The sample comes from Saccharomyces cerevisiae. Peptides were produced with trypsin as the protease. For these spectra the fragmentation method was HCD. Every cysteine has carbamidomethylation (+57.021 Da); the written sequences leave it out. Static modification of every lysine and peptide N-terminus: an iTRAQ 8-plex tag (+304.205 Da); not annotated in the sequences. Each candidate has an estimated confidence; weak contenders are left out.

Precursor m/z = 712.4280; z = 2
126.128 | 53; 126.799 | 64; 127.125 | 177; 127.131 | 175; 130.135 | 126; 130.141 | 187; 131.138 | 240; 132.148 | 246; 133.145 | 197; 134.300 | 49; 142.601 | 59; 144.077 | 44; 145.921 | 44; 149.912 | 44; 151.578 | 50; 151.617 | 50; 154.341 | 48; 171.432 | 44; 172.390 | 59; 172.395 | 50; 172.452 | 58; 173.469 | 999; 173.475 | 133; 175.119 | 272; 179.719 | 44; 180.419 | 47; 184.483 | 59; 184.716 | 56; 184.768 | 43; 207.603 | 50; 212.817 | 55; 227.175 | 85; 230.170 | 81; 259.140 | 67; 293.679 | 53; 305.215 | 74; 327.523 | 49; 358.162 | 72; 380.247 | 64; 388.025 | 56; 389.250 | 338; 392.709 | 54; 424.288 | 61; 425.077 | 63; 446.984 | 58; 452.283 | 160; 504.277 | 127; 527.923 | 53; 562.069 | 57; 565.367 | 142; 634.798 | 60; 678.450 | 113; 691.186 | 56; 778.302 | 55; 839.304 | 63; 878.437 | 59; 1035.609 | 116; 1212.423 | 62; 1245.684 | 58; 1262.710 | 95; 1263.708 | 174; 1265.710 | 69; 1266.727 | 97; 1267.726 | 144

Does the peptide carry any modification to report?
No reportable modification.

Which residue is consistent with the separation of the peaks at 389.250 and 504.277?
A difference of 115.027 is observed; it matches aspartate (D), residue mass 115.027.

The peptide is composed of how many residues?
9 residues.

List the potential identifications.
{"FILLEDLTR": "firm, 99%"}

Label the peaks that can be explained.
175.119 y1 | 389.250 y3 | 504.277 y4 | 452.283 b1 | 565.367 b2 | 678.450 b3 | 1035.609 b6 | 259.140 y2-NH3 | 424.288 a1 | 358.162 int LED | 305.215 intact tag

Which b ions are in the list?
b1, b2, b3 and b6.

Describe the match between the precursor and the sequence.
We calculate m/z 712.4267, so the error is +1.8 ppm.

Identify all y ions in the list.
y1, y3 and y4.

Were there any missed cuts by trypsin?
Count: 0.